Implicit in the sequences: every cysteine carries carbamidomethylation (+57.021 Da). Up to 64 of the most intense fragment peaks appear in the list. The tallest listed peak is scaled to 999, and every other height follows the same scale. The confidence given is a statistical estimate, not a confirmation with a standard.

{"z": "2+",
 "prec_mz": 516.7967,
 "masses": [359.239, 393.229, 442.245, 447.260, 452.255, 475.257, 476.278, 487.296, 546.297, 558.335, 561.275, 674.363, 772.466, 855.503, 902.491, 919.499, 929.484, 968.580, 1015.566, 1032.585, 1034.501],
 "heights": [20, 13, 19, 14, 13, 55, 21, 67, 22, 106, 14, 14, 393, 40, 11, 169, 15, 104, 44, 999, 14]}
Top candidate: IM(ox)K(hib)AQALR
P(correct): 0.90
Elemental formula: C44H81N13O13S | Calculated monoisotopic mass: 1031.5798 Da | Backbone bonds with an ion: 5 of 7 | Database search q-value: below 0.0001 | Measured neutral mass: 1031.579 Da
Matched peaks:
mz,ion
359.239,y3
447.260,a3
475.257,b3
487.296,y4
546.297,b4
558.335,y5
772.466,y6
855.503,y7-64
919.499,y7
1032.585,precursor

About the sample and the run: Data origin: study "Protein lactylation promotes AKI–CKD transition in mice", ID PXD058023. Organism(s): Mus musculus. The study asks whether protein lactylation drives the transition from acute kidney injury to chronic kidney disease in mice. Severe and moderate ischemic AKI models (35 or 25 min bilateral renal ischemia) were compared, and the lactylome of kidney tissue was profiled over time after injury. Kidney tissue ground in liquid nitrogen and lysed in 8 M urea with deacetylase inhibitors (NAM, TSA). Proteins reduced with DTT, alkylated with iodoacetamide and digested with trypsin. Lactyl-lysine peptides enriched, analysed by LC-MS/MS on a timsTOF Pro. The sample: material: kidney. The proteins underwent trypsin digestion. The peptides were measured on timsTOF Pro. Multiply charged fragments may be listed at their singly charged m/z, since the data were charge-deconvoluted.